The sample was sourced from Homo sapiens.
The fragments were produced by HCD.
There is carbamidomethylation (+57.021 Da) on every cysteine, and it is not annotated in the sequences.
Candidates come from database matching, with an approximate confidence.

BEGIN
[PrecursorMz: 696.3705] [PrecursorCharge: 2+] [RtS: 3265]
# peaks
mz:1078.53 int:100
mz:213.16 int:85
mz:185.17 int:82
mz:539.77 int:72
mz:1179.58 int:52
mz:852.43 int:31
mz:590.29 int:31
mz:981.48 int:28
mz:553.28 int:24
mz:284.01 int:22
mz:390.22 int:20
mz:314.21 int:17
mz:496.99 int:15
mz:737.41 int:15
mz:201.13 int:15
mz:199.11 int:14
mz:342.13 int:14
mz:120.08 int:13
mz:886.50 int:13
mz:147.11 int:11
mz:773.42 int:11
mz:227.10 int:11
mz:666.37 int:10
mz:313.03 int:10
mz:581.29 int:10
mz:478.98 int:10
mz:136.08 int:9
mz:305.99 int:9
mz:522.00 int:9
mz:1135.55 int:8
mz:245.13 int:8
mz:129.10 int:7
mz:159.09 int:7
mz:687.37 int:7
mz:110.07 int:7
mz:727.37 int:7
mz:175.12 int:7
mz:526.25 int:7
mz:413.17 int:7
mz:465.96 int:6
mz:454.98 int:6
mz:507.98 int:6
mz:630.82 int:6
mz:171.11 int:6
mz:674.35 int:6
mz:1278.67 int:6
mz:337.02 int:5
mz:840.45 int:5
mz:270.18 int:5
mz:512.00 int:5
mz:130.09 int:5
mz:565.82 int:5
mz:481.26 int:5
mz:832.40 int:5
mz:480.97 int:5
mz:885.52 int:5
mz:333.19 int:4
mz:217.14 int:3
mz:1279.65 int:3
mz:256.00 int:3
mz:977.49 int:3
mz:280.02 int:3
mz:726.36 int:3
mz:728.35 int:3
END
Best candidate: IVTPEDALYGWK 99%
Modifications: none | Elemental formula: C66H98N14O19 | Calculated monoisotopic mass: 1390.7133 Da | Precursor error: +9.5 ppm | Backbone bonds with an ion: 10 of 11 | From protein: Pantetheine hydrolase VNN2 (VNN2, O95498) | Location: 76-87 | Measured neutral mass: 1390.726 Da | Residues whose order the peaks leave open: I1-V2
Interpreted peaks:
129.10 → y1-18
130.09 → y1-17
136.08 → imm(Y)
147.11 → y1
159.09 → imm(W)
171.11 → internal TP-28
185.17 → a2
199.11 → internal TP
201.13 → internal VT
213.16 → b2
227.10 → internal PE
314.21 → b3
333.19 → y2
342.13 → internal PED
390.22 → y3
413.17 → internal PEDA
526.25 → internal PEDAL
539.77 → y9(2+)
553.28 → y4
581.29 → y10-18(2+)
590.29 → y10(2+)
630.82 → y11-18(2+)
666.37 → y5
687.37 → precursor-18(2+)
737.41 → y6
852.43 → y7
981.48 → y8
1078.53 → y9
1179.58 → y10